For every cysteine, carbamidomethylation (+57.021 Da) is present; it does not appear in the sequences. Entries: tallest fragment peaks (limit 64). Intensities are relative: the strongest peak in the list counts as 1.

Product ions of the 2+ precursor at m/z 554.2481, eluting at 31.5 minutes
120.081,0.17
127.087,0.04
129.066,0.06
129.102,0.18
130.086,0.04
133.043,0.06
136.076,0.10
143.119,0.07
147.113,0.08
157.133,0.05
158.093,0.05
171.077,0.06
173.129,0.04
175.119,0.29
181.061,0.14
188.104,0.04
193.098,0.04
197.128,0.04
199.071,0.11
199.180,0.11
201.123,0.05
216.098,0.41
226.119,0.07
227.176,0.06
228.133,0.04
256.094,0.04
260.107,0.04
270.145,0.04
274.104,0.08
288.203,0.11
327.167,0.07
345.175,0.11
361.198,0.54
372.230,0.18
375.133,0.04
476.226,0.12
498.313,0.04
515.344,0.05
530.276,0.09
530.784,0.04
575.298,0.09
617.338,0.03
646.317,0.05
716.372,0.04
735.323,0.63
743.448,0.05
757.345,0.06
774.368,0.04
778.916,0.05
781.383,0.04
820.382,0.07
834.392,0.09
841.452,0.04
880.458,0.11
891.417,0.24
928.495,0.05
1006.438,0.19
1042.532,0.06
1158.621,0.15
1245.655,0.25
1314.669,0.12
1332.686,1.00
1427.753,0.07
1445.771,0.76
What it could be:
#1 TN[+0.9840]GVCVDWR - 0.99
Modifications: deamidation on N2
Elemental formula: C46H70N14O16S
Precursor mass error: +0.1 ppm
Share of listed intensity explained: 31%
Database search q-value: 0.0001
Protein's organism: Homo sapiens
Neutral mass: 1106.482 Da
Fragment annotation: C(cam) immonium at 133.04 | y1-17 at 158.09 | y1 at 175.12 | b2-18 at 199.07 | b3-18 at 256.09 | b3 at 274.10 | y2 at 361.20 | int CVD at 375.13 | y3 at 476.23 | y4 at 575.30 | y5 at 735.32 | y6 at 834.39 | y7 at 891.42 | y8 at 1006.44

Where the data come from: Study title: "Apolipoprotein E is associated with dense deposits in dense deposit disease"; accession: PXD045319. The sample was sourced from Homo sapiens. Sample conditions: material: laser-microdissected glomeruli (FFPE kidney biopsy). Proteins were digested with trypsin.